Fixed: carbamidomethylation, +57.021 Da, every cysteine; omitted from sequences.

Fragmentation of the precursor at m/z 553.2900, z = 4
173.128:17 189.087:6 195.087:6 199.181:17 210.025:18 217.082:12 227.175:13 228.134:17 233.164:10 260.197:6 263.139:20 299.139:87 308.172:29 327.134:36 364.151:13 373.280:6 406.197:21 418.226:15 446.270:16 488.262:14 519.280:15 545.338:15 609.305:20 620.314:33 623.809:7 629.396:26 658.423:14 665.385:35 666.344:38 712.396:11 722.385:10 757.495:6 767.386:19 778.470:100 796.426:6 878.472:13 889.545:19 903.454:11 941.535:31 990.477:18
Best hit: HGLPTNFILNLYDKWGHGK
P(correct): 90%
Modified residues: none
Elemental formula: C104H152N28O26
Calculated mass: 2209.1433 Da
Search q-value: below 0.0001
Protein: NADH:flavin oxidoreductase/NADH oxidase N-terminal domain-containing protein (CELE_F17A9.4, O16214)
Organism: Caenorhabditis elegans
Assignments: 195.087 [b2], 308.172 [b3], 488.262 [b5-H2O], 609.305 [y10++], 620.314 [b6], 712.396 [y6], 722.385 [y12++], 767.386 [b7], 903.454 [y15++], 990.477 [y8]
Likely interfering peptide: YYLYELLK (2+, m/z 552.80): 260.197 [y2], 327.134 [b2], 373.280 [y3], 665.385 [y5], 778.470 [y6], 941.535 [y7]

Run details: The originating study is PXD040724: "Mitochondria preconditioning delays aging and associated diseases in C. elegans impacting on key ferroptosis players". This sample is of Caenorhabditis elegans origin. Proteins were subjected to digestion with trypsin. Run on Q Exactive.